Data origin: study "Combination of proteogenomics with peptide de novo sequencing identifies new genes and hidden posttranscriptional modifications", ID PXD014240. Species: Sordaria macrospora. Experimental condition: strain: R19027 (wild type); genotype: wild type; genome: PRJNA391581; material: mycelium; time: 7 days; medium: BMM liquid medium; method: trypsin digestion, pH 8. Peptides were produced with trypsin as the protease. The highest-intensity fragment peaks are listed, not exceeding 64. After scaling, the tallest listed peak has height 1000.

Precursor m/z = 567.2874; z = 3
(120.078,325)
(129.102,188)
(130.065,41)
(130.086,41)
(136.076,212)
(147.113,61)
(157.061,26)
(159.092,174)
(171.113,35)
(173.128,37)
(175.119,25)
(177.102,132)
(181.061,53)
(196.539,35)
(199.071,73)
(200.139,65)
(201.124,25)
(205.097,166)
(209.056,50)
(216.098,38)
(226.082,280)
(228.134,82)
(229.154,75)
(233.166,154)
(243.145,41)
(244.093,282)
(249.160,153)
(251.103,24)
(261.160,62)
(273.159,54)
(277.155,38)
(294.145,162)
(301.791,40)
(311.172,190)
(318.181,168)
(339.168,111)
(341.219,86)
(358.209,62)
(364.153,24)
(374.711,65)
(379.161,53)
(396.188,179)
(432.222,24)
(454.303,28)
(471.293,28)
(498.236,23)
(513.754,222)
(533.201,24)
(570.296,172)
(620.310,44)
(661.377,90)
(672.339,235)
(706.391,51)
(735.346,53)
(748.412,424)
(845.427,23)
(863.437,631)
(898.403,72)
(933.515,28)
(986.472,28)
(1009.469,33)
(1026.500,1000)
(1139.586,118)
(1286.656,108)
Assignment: ENIGFIYDSFRGPGK
Estimated confidence: confident
Calculated monoisotopic mass: 1698.8366 Da
Precursor mass error: +2.2 ppm
Intensity explained: 74%
Bond coverage: 10 of 14
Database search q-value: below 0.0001
Protein match: PUM-HD domain-containing protein (SMACR_05344, A0A8S8ZXY8)
Precursor neutral mass: 1698.840 Da
Annotation: 1026.500: y9, 863.437: y8, 748.412: y7, 244.093: b2, 226.082: b2-H2O, 672.339: y12²⁺, 513.754: y9²⁺, 136.076: Imm-Y, 129.102: y1-H2O, 396.188: b4-H2O, 570.296: y10²⁺, 318.181: internal-IGF, 205.097: internal-GF, 233.166: internal-FI-CO, 249.160: internal-IY-CO, 177.102: internal-GF-CO, 1139.586: y10, 339.168: b3-H2O, 1286.656: y11, 661.377: y6, 228.134: internal-NI, 200.139: internal-NI-CO, 374.711: y7²⁺, 261.160: internal-FI, 358.209: y4, 147.113: y1, 130.086: y1-NH3, 277.155: internal-IY, 216.098: a2, 171.113: internal-IG, 1009.469: y9-NH3, 432.222: y8²⁺, 845.427: y8-H2O